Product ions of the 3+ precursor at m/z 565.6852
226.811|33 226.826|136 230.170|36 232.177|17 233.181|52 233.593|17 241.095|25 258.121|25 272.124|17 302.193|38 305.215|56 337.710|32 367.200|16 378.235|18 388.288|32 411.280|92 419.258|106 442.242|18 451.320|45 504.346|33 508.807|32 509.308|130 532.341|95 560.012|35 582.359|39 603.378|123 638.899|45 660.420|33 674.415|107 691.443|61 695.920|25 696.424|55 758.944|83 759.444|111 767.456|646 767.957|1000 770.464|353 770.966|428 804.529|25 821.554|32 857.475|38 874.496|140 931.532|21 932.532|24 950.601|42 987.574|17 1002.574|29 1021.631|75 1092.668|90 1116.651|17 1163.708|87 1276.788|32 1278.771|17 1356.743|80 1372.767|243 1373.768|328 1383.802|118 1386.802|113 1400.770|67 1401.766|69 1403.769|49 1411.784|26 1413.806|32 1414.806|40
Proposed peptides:
1. (tmtpro)-NLAAAEITK(tmtpro)R, probability 99%
Mods: a TMTpro tag on the N-terminus and a TMTpro tag on K9; Theoretical neutral mass: 1694.0336 Da; Mass error: +0.1 ppm; Share of listed intensity explained: 23%; Bond coverage: 7 of 9; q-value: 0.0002; Protein match: ABC-type maltose transport, ATP binding protein (malK, Q6MNM2); Residues the ladder does not order: T8-R10
Marked peaks:
y4 821.554
y4²⁺ 411.280
y5 950.601
y6 1021.631
y7 1092.668
y8 1163.708
y8²⁺ 582.359
y9 1276.788
y9²⁺ 638.899
b1 419.258
b2 532.341
b3 603.378
b4 674.415
b6 874.496
b7 987.574
y3-NH3 691.443
y4-NH3 804.529
b6-NH3 857.475
a2 504.346
precursor-NH3³⁺ 560.012
int. AAE 272.124
tag ion 305.215

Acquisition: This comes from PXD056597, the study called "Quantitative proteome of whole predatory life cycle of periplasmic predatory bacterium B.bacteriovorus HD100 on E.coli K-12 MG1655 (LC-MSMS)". Organism of origin: Bdellovibrio bacteriovorus HD100. Conditions of this sample: strain: HD100 and K-12 MG1655; material: cell pellet; genotype: wild type; medium: Ca/HEPES buffer. The sample was digested using trypsin. Instrument = Orbitrap Fusion Lumos.